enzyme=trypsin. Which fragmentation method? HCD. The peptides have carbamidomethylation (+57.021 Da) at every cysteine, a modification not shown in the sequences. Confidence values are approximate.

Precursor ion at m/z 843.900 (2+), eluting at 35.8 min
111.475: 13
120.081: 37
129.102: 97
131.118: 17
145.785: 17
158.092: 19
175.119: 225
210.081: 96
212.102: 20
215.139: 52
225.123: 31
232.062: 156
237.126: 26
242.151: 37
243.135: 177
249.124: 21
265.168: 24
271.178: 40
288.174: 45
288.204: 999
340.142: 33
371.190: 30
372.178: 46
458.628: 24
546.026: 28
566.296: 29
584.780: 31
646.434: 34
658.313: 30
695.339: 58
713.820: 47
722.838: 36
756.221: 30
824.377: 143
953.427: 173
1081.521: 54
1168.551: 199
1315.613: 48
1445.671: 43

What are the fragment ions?
120.081 = imm(F) | 158.092 = y1-NH3+ | 175.119 = y1+ | 215.139 = a2+ | 225.123 = b2-H2O+ | 243.135 = b2+ | 271.178 = y2-NH3+ | 288.204 = y2+ | 372.178 = b3+ | 566.296 = y4+ | 584.780 = y9++ | 658.313 = y10++ | 695.339 = y5+ | 722.838 = y11++ | 824.377 = y6+ | 953.427 = y7+ | 1081.521 = y8+ | 1168.551 = y9+ | 1315.613 = y10+

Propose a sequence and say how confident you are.
LQ(deam)EFSKEEEYDIR (confidence 0.98)

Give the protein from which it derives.
Tripartite motif-containing protein 16-like protein (TRIM16L, Q309B1), residues 116 to 128 (not unique: other genes encoding it, 1).

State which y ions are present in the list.
y1, y2, y4, y5, y6, y7, y8, y9, y10 and y11.

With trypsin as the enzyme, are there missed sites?
Uncut after K6; total 1.